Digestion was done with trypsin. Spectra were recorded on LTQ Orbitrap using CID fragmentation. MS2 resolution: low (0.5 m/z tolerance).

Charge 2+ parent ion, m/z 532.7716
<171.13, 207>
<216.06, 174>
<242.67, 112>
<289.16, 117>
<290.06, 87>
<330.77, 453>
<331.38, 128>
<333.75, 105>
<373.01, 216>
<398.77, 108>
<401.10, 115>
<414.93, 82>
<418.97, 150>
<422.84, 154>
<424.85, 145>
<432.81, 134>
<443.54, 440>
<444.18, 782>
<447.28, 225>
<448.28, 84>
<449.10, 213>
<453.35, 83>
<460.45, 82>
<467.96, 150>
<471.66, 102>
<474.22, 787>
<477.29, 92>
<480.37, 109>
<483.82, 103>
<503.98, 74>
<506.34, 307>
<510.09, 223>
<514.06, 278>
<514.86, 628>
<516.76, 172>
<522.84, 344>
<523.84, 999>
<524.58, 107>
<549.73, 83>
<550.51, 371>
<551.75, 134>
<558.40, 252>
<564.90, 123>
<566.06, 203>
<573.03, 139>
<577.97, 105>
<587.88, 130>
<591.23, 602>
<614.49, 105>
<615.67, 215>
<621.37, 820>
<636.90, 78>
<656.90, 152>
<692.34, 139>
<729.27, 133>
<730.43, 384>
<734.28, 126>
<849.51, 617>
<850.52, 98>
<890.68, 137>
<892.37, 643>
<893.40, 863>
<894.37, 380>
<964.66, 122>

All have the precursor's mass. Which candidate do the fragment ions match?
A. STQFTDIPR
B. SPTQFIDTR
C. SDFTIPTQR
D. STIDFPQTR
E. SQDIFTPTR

SQDIFTPTR, candidate E.

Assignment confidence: very strong
Annotated peaks: 373.01: y3; 474.22: y4; 621.37: y5; 734.28: y6; 849.51: y7; 216.06: b2; 444.18: b4; 591.23: b5; 692.34: b6; 523.84: precursor-H2O^2; 850.52: y7 isotope